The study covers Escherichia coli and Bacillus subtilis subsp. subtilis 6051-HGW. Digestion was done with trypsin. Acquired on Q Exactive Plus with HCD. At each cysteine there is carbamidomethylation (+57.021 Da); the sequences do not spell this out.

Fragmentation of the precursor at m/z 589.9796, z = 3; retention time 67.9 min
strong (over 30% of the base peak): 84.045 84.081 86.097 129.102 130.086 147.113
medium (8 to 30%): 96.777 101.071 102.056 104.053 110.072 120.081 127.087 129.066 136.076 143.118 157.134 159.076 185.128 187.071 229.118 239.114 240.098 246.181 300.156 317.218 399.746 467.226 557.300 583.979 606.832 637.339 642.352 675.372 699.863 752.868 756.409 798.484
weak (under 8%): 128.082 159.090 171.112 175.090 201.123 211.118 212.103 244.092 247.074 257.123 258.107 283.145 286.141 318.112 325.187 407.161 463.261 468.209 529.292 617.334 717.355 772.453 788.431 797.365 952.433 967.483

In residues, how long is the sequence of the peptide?
The peptide has 16 residues.

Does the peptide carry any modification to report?
No, none.

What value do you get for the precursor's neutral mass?
1766.917 Da. Working: subtract the proton mass 1.00728 from the m/z, then multiply by 3.

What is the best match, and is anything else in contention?
QQIDAVAEDLRPDAVK
Confidence in the match: confident

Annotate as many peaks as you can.
86.097 [L/I immonium], 147.113 [y1], 129.102 [y1-H2O], 84.081 [K-NH3 immonium], 84.045 [E-H2O immonium], 130.086 [y1-NH3], 240.098 [b2-NH3], 699.863 [y13^2], 399.746 [y7^2], 642.352 [y12^2], 557.300 [y10^2], 583.979 [p-H2O^3], 159.076 [int DA-CO], 239.114 [b2-H2O], 246.181 [y2], 752.868 [b14-H2O^2], 317.218 [y3], 187.071 [int DA], 300.156 [int IDA], 606.832 [y11^2], 756.409 [y14^2], 143.118 [int AV-CO], 229.118 [int ID], 798.484 [y7], 467.226 [b4-H2O], 102.056 [E immonium], 101.071 [a1], 257.123 [b2], 717.355 [b13-H2O^2], 286.141 [int DAV], 468.209 [b4-NH3], 952.433 [b9-H2O], 171.112 [int AV], 201.123 [int ID-CO]

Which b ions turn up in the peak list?
b2.